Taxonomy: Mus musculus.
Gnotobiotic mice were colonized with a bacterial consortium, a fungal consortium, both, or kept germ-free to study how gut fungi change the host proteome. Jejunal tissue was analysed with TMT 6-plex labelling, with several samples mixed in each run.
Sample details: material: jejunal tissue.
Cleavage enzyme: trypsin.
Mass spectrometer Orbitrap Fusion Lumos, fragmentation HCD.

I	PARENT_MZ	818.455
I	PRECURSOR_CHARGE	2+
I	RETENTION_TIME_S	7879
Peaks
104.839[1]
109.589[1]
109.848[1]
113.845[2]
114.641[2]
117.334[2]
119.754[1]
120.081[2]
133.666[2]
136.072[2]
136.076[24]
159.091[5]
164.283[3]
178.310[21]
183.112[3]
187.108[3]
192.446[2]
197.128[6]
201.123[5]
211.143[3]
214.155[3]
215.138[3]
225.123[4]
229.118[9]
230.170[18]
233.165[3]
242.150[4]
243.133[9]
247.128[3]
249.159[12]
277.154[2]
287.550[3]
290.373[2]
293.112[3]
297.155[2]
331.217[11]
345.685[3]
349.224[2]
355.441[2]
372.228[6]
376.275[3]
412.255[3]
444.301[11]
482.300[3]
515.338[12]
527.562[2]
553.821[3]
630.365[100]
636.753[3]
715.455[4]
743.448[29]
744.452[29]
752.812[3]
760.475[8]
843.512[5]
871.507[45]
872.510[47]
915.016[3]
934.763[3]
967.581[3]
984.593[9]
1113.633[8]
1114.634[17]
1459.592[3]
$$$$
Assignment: [TMT6plex]-TLADLQLEYLDL (99%)
Modifications: a TMT 6/10/11-plex tag on the N-terminus | Chemical formula: C72[13C]4H123N14[15N]O24 | Calculated monoisotopic mass: 1634.8970 Da | Share of listed intensity explained: 68% | Bonds covered: 9 of 11 | Neutral mass: 1634.895 Da | Termini: one end was not made by the enzyme | Order taken from the database: Y9-L10, D11-L12
Peaks accounted for: 247.13 -> y2, 331.22 -> b1, 444.30 -> b2, 515.34 -> b3, 630.37 -> b4, 743.45 -> b5, 871.51 -> b6, 984.59 -> b7, 1113.63 -> b8, 229.12 -> y2-18, 715.46 -> a5, 843.51 -> a6, 214.16 -> internal-LQ-28, 215.14 -> internal-LE-28, 225.12 -> internal-LE-18, 242.15 -> internal-LQ, 243.13 -> internal-LE, 249.16 -> internal-YL-28, 277.15 -> internal-YL, 293.11 -> internal-EY, 136.08 -> Imm-Y, 230.17 -> tag ion, 872.51 -> b6+i